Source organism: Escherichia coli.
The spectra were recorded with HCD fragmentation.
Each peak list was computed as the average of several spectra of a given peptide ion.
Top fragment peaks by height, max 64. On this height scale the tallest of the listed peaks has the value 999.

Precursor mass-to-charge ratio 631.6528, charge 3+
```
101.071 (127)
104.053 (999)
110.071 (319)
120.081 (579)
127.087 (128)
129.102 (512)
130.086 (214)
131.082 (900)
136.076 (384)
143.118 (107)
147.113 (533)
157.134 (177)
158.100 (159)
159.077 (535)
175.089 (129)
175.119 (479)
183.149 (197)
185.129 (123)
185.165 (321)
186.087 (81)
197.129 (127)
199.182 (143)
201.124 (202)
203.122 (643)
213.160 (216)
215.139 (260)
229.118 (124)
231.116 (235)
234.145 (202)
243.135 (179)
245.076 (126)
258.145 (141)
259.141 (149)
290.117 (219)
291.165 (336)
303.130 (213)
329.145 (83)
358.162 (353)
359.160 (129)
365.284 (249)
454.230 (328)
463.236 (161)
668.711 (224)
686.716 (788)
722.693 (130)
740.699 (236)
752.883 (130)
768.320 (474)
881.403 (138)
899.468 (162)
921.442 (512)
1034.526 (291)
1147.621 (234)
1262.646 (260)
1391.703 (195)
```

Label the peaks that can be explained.
y1 +K 147.113
y2 +S 234.145
y3 +G 291.165
y4 +Y 454.230
y8 899.468
y11 +D[Cation:Na]LI 1262.646
y13++ +LE 752.883
b2 +SA 159.077
b3 +M 290.117
b7 768.320
b8 +L 881.403
y1-H2O 129.102
y1-NH3 130.086
a2 131.082
internal VL-CO 185.165
internal GQ 186.087
internal MV-CO 203.122
internal VL 213.160
internal LE-CO 215.139
internal MV 231.116
internal LE 243.135
Imm-Q 101.071
Imm-M 104.053
Imm-F 120.081
Imm-Y 136.076

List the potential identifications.
SAMVLEDLIGQFLYGSK with a sodium ion in place of a proton (+21.982 Da) (unlocalised) (confidence 99%)

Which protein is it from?
Intermembrane phospholipid transport system binding protein MlaD (mlaD, P64604), residues 139 to 155.